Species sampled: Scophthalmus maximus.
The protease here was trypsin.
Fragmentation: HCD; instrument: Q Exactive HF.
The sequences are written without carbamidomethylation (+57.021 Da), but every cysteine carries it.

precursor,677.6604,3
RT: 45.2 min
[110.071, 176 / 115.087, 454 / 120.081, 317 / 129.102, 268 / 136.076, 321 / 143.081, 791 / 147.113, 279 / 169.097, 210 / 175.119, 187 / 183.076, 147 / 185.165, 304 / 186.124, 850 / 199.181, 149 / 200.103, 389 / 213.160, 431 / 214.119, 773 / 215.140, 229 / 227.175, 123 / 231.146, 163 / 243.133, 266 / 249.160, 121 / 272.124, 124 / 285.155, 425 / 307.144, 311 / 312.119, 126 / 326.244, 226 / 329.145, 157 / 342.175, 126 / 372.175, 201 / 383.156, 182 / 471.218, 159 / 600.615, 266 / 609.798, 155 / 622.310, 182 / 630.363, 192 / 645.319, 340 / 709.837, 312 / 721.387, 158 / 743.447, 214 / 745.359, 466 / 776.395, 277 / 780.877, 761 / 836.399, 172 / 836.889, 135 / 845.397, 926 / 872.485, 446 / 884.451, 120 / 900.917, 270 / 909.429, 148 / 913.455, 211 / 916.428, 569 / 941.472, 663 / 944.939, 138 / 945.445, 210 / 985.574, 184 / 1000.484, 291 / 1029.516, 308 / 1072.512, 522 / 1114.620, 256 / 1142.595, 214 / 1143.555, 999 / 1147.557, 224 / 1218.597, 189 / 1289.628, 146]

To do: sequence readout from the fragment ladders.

Converting the precursor at m/z 677.6604 (3+) to neutral mass gives 2029.959 Da.

y series, read from the C-terminus, beginning at water plus a proton (19.018):
y1 147.113: +128.095 = K
y2 307.144: +160.031 = C(+57.02)
y ion 776.395: +469.251 = an unread stretch
y ion 913.455: +137.060 = H
y ion 1000.484: +87.029 = S
y ion 1147.557: +147.073 = F
y ion 1218.597: +71.040 = A
y ion 1289.628: +71.031 = A
Gap from the last y ion to MH+: 741.34 = an unread stretch

The b series goes from the N-terminus, and its starting value is a proton (1.007):
b2 143.081: +142.074 = a mass that would fit A + A
b3 214.119: +71.038 = A
b4 342.175: +128.056 = Q
b5 471.218: +129.043 = E

The complement of y 1289.628 lies 271.13 from b 471.218: possibly D + R (order not shown)

Combined: [gap 142.074]AQE[gap 271.13]AAFSH[gap 469.251]CK. These steps give only the mass of each gap.

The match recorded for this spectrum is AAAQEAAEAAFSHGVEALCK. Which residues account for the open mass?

142.074 = AA (calculated 142.074)
271.13 = AAE (calculated 271.117)
469.251 = GVEAL (calculated 469.254)
Total: 2029.953 Da calculated, 2029.959 Da from the precursor.

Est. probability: 99%
Fragment assignments:
110.071	immonium H
115.087	a2
120.081	immonium F
129.102	y1-H2O
143.081	b2
147.113	y1
186.124	a3
200.103	internal AQ
214.119	b3
272.124	internal EAA
307.144	y2
329.145	internal AQE
342.175	b4
471.218	b5
609.798	y11^2
645.319	y12^2
709.837	y13^2
745.359	y14^2
776.395	y7
780.877	y15^2
836.399	y16-H2O^2
836.889	y16-NH3^2
845.397	y16^2
900.917	y17-NH3^2
909.429	y17^2
913.455	y8
944.939	y18^2
945.445	y18^2 iso1
1000.484	y9
1147.557	y10
1218.597	y11
1289.628	y12